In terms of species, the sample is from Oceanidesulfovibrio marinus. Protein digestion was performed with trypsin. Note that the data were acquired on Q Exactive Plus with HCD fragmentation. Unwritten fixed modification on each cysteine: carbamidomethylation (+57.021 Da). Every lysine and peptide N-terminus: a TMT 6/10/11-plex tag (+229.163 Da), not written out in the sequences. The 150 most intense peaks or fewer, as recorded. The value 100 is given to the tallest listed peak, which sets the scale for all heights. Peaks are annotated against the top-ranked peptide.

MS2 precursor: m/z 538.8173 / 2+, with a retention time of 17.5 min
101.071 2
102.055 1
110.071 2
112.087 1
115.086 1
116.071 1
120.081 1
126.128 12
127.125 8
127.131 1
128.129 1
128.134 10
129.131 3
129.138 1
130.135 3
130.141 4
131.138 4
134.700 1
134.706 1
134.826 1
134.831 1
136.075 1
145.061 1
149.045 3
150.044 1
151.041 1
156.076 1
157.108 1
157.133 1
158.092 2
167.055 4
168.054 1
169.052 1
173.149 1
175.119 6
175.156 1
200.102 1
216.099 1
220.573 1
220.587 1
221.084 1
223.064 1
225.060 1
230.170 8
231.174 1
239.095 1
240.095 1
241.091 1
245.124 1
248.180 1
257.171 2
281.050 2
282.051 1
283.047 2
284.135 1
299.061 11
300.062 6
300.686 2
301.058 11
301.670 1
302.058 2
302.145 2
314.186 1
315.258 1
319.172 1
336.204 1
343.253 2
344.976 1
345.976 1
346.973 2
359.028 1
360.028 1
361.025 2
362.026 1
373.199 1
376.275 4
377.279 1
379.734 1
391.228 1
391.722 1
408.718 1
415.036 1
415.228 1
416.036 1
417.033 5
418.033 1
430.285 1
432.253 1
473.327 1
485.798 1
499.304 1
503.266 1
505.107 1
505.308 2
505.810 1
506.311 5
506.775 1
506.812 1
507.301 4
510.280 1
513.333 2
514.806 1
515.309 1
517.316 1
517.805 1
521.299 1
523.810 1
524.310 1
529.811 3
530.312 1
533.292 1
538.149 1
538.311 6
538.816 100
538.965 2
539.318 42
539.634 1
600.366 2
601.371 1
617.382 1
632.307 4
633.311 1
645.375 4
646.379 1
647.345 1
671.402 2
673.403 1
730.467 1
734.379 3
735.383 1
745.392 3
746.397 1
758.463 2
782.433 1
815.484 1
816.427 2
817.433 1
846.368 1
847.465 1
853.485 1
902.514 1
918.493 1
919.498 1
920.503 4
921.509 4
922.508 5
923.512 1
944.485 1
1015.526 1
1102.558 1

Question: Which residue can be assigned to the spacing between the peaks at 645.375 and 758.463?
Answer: The residue mass of leucine or isoleucine (L/I) is 113.084, which matches the gap of 113.088.

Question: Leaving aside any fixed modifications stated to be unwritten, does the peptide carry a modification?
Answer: The answer is no.

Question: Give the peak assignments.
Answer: 175.119 -> y1 +R, 319.172 -> y3 +GS, 432.253 -> y4 +I, 647.345 -> y6 +SQ, 734.379 -> y7 +S, 343.253 -> b1 +L, 430.285 -> b2 +S, 517.316 -> b3 +S, 645.375 -> b4 +Q, 758.463 -> b5 +I, 815.484 -> b6 +G, 902.514 -> b7 +S, 157.108 -> y1-H2O, 158.092 -> y1-NH3, 245.124 -> y2-NH3, 302.145 -> y3-NH3, 415.228 -> y4-NH3, 499.304 -> b3-H2O, 315.258 -> a1, 617.382 -> a4, 730.467 -> a5, 529.811 -> precursor-H2O++, 538.816 -> precursor++, 101.071 -> immonium Q, 112.087 -> immonium R-NH3, 230.170 -> cleaved tag, 126.128 -> reporter, 127.125 -> reporter, 127.131 -> reporter, 128.129 -> reporter, 128.134 -> reporter, 129.131 -> reporter, 129.138 -> reporter, 130.135 -> reporter, 130.141 -> reporter, 131.138 -> reporter, 231.174 -> cleaved tag 13C, 530.312 -> precursor-H2O++ 13C, 539.318 -> precursor++ 13C, 646.379 -> b4 13C, 735.383 -> y7 13C

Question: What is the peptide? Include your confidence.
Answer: LSSQIGSR
Estimated confidence: very strong
Other possibilities: none close
Likely also present: ASDELAQASHK, 3+, precursor 538.97. Ions: 376.275 -> y1, 503.266 -> b3, 513.333 -> y2, 600.366 -> y3, 632.307 -> b4, 671.402 -> y4, 745.392 -> b5, 816.427 -> b6, 944.485 -> b7, 1015.526 -> b8, 1102.558 -> b9